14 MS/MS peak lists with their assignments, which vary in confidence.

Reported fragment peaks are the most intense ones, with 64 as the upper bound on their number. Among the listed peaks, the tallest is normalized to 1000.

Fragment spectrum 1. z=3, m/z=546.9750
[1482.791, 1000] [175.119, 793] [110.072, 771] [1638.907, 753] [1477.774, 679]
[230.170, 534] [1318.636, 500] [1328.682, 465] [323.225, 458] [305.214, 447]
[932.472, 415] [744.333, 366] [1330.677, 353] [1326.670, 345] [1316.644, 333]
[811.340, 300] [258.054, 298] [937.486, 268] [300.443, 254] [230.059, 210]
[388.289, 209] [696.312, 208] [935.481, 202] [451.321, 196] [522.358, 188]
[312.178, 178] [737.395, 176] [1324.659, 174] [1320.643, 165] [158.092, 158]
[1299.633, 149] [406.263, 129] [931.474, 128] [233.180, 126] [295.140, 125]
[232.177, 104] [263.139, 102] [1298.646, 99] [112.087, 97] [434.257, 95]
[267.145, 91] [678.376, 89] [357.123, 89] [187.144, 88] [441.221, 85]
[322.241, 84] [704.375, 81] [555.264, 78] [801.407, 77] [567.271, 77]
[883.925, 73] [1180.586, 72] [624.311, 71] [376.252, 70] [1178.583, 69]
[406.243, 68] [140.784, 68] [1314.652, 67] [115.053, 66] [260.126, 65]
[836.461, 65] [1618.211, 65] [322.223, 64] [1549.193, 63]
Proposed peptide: unassigned

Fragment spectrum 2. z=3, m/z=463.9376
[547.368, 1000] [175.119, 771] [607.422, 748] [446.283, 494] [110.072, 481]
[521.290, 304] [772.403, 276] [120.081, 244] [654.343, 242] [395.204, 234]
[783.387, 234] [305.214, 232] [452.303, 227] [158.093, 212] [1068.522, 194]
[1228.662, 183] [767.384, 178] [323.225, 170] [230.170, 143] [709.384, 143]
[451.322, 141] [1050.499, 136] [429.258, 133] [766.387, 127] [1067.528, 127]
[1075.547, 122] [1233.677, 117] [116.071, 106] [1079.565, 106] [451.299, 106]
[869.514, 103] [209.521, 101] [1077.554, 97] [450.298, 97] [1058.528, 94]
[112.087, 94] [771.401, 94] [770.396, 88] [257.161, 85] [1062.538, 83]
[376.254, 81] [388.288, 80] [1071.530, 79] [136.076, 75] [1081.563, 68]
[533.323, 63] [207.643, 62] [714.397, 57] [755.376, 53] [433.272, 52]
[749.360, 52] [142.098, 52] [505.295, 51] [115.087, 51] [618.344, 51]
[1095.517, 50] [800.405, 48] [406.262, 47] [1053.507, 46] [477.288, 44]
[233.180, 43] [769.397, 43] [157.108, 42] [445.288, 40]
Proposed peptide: none found

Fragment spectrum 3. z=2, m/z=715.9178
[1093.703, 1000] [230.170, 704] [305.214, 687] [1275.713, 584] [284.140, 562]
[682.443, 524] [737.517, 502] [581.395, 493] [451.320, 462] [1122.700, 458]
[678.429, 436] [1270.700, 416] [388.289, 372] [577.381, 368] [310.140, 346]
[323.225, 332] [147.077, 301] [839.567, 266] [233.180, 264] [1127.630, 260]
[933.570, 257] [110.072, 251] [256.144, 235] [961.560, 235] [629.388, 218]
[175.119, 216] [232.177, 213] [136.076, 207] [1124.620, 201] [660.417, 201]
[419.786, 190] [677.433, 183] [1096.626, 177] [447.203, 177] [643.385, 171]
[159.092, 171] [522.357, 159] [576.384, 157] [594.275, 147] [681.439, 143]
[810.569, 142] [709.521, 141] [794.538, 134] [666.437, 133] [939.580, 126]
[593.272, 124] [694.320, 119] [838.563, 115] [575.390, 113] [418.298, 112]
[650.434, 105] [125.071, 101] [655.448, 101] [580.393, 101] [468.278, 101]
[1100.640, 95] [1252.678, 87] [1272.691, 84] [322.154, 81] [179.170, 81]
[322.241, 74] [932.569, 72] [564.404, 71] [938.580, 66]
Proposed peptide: no reliable match

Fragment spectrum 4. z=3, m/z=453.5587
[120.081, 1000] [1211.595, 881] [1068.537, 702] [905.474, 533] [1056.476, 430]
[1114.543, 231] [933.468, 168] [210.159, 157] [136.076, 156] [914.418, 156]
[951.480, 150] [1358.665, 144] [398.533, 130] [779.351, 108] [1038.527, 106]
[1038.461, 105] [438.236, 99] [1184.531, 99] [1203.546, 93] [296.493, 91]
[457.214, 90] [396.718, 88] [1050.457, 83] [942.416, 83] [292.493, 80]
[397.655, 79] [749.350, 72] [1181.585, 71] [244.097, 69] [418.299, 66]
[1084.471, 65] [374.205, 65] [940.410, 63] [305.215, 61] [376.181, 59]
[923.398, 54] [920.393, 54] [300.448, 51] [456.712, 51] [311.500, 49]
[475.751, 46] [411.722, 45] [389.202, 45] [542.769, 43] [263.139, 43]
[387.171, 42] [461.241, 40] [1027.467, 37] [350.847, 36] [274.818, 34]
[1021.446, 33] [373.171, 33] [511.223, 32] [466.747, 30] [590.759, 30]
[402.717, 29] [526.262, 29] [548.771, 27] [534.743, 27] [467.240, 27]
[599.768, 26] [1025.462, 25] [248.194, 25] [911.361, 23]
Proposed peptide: unidentified

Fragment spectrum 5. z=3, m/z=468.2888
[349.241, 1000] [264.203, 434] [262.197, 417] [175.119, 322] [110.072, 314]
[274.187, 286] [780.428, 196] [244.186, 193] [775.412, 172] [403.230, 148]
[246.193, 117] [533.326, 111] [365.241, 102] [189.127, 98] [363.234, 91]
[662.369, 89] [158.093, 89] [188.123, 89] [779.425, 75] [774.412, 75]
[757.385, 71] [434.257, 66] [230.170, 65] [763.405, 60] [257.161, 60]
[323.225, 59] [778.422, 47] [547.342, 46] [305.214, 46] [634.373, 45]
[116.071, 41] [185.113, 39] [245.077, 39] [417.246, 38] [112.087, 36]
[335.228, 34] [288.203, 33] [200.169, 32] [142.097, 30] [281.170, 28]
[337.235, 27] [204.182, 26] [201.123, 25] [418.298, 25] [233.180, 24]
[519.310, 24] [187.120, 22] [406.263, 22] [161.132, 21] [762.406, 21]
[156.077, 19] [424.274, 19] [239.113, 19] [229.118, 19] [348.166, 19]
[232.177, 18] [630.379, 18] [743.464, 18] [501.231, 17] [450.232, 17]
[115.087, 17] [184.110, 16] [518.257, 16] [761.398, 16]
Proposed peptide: unassigned

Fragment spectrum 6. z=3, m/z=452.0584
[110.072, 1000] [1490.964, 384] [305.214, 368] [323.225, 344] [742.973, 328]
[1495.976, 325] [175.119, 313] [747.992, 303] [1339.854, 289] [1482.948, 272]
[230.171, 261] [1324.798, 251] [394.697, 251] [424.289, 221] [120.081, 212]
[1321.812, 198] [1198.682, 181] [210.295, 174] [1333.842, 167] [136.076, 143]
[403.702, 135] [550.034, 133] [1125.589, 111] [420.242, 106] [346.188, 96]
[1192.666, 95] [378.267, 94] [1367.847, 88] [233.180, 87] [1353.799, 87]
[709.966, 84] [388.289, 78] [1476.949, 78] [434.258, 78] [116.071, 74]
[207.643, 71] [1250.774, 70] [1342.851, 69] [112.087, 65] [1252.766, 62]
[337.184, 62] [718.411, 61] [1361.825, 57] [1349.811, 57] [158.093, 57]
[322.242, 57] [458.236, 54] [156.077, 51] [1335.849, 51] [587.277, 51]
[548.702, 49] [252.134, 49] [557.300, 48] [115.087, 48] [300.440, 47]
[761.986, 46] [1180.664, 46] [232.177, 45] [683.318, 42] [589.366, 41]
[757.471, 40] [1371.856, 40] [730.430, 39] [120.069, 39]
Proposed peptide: unidentified

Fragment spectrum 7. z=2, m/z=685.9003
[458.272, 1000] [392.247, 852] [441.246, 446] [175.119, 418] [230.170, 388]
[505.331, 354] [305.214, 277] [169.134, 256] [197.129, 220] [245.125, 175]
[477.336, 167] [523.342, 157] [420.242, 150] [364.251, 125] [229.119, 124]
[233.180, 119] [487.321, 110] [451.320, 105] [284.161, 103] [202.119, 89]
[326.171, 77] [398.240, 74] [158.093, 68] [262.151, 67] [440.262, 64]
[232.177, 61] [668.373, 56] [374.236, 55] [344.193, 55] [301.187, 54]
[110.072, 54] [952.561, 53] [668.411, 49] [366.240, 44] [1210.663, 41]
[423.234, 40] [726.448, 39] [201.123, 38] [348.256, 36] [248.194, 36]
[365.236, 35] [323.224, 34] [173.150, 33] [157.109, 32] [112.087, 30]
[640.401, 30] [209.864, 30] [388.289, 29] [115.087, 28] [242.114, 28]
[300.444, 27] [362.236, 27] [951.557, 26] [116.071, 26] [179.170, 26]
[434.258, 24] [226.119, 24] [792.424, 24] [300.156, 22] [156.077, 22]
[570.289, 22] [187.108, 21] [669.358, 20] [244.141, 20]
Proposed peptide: unidentified

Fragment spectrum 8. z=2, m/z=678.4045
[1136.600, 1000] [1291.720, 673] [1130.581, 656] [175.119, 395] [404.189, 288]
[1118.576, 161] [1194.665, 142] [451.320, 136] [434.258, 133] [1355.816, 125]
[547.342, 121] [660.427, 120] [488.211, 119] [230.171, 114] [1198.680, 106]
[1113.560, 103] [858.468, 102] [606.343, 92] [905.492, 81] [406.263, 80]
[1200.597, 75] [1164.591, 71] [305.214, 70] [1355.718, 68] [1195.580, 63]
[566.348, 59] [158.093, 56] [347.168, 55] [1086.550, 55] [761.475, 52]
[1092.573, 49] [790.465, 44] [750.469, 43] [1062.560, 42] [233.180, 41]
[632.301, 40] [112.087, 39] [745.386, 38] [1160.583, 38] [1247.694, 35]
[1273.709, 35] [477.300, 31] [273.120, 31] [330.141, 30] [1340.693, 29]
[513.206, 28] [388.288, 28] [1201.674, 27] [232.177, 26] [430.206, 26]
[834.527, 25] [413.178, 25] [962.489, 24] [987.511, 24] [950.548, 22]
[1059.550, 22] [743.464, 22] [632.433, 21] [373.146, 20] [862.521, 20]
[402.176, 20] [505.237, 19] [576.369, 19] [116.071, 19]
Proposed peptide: (+304.21)-TAEALDK(+304.21)
Confidence: 45%
Ions assigned: 451.32: y1+ +K(+304.21), 566.35: y2+ +D, 750.47: y4+ +AL, 950.55: y6+ +AE, 406.26: b1+ +(+304.21)-T, 477.30: b2+ +A, 606.34: b3+ +E, 790.47: b5+ +AL, 905.49: b6+ +D, 305.21: intact tag

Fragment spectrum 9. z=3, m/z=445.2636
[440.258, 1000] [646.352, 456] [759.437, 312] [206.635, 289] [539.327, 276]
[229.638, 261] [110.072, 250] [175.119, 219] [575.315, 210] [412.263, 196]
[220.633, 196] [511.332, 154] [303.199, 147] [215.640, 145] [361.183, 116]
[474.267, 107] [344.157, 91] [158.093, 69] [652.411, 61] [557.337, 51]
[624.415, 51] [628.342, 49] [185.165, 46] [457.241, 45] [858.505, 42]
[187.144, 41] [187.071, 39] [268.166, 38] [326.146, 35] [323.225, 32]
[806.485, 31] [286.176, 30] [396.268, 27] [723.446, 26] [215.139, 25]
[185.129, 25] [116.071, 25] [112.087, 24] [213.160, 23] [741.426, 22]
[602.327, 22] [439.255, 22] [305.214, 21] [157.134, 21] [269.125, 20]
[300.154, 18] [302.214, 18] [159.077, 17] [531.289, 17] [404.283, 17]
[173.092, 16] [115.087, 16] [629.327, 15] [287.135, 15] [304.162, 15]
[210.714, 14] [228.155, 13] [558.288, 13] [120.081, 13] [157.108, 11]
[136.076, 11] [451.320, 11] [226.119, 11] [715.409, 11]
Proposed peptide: no peptide assigned

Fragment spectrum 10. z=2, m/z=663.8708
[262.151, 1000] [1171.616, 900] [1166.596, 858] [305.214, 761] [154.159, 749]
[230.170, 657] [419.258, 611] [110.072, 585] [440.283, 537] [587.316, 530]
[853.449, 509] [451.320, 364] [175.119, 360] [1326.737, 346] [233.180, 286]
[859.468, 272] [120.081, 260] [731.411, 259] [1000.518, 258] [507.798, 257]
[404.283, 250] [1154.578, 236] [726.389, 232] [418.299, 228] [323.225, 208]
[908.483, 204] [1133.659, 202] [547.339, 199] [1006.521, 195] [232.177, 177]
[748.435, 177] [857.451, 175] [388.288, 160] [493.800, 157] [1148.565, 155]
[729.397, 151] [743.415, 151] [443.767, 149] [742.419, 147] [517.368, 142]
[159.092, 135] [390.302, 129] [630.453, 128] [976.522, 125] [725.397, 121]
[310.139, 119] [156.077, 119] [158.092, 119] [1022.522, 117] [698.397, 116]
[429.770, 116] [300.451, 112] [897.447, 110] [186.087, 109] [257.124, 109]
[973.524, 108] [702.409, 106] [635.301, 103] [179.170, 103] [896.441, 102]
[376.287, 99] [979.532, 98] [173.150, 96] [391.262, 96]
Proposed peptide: unassigned

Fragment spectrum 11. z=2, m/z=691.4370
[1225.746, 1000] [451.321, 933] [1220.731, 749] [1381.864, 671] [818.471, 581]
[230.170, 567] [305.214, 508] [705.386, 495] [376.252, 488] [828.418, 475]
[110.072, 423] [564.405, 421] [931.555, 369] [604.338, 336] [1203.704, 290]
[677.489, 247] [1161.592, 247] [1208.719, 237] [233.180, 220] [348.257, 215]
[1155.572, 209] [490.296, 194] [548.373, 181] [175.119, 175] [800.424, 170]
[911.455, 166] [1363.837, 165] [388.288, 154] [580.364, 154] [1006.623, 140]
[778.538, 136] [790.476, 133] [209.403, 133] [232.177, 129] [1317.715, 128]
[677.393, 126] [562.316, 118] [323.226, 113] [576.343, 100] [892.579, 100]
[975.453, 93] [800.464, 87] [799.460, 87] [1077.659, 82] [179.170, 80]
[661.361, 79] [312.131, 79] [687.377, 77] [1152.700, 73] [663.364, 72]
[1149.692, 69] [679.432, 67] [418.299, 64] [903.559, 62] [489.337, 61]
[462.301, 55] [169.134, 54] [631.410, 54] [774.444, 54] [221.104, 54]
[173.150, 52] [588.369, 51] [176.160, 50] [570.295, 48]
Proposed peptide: (+304.21)-ANNTLLK(+304.21)
Confidence: 95%
Ions assigned: 451.32: y1+ +K(+304.21), 564.41: y2+ +L, 677.49: y3+ +L, 778.54: y4+ +T, 892.58: y5+ +N, 1006.62: y6+ +N, 376.25: b1+ +(+304.21)-A, 490.30: b2+ +N, 604.34: b3+ +N, 705.39: b4+ +T, 818.47: b5+ +L, 931.56: b6+ +L, 687.38: b4-H2O+, 800.46: b5-H2O+, 348.26: a1+, 462.30: a2+, 576.34: a3+, 677.39: a4+, 790.48: a5+, 903.56: a6+, 1381.86: prec+, 305.21: intact tag

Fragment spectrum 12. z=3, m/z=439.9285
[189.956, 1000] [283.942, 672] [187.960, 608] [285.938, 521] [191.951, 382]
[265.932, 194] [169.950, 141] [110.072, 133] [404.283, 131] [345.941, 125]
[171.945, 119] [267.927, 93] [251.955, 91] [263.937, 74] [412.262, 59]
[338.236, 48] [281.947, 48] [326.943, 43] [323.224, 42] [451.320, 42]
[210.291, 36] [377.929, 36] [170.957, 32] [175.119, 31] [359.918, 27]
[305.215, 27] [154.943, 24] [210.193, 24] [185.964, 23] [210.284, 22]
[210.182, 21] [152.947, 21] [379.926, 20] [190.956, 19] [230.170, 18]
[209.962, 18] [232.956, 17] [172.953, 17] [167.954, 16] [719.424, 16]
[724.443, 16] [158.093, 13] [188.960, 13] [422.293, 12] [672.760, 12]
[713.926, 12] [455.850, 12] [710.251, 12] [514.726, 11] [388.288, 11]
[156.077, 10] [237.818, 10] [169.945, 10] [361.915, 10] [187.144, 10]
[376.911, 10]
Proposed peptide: no peptide assigned

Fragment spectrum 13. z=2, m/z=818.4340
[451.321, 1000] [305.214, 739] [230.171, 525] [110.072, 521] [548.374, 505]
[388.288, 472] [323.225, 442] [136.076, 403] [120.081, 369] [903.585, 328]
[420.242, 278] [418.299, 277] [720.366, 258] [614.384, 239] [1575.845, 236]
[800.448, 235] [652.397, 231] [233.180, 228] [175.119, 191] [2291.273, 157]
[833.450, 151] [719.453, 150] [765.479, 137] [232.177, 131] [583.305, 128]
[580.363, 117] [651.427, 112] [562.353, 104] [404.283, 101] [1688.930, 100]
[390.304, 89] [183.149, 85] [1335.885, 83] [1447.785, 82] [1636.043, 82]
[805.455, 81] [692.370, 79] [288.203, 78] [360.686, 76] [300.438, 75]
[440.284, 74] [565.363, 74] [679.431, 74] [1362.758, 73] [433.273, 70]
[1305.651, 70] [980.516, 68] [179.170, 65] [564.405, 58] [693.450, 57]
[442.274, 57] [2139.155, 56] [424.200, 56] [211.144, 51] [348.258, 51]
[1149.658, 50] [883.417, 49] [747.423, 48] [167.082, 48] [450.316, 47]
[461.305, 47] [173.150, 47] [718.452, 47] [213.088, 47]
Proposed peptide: none found

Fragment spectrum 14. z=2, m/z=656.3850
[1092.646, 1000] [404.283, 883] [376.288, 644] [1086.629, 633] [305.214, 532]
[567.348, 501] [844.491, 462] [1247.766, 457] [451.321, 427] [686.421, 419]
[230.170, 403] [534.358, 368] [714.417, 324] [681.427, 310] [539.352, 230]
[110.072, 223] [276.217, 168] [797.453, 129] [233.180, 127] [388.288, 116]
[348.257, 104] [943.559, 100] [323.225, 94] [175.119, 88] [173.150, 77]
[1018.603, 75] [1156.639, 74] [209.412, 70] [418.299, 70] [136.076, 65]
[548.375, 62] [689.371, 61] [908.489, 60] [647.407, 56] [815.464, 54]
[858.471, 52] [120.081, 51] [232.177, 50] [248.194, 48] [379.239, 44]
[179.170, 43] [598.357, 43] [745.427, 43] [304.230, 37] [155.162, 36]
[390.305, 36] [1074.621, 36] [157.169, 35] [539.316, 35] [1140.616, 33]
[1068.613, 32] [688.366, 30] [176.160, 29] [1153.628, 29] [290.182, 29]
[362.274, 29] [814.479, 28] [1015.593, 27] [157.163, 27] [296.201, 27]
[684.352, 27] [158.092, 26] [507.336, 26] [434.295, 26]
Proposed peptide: unidentified

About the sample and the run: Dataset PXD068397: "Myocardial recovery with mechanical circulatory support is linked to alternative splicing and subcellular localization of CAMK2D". Material from Homo sapiens was analysed. The proteins had been digested by trypsin. Note that the instrument was Q Exactive HF-X. Note that fragments of known charge are reported as if singly charged.